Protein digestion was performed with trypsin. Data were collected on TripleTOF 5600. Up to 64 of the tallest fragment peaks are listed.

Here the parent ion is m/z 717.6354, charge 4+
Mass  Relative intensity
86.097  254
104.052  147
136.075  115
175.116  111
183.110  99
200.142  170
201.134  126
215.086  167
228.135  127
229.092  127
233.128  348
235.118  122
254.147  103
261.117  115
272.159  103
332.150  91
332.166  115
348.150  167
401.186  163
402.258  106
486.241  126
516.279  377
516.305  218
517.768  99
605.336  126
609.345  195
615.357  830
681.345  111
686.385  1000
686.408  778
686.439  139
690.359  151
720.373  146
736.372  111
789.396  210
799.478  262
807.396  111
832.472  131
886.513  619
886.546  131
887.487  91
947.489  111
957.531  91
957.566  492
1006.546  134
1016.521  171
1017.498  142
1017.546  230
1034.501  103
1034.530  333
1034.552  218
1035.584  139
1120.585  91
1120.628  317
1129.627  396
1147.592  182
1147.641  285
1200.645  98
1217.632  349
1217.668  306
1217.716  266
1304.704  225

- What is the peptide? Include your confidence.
  NIAPHTVVDSIMTALSPYASLAVNNIR
Probability correct: 99%

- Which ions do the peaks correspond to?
  175.116: y1+ +R
516.279: y4+ +NNI
615.357: y5+ +V
686.385: y6+ +A
799.478: y7+ +L
886.513: y8+ +S
957.531: y9+ +A
1120.628: y10+ +Y
1217.668: y11+ +P
609.345: y11++
1304.704: y12+ +S
228.135: b2+ +NI
832.472: b8+
947.489: b9+ +D
1034.530: b10+ +S
517.768: b10++
1147.592: b11+ +I
690.359: b13++ +MT
1200.645: y11-NH3+
1016.521: b10-H2O+
1017.498: b10-NH3+
681.345: b13-H2O++
200.142: a2+
229.092: internal NN
235.118: internal PH
272.159: internal ALS
332.166: internal SIM
86.097: imm. L/I
104.052: imm. M
136.075: imm. Y

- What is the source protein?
  RNA-binding protein 5 (RBM5, P52756), residues 237 to 263.

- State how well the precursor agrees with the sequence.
  The calculated value is m/z 717.6326, and the resulting error is +4.0 ppm.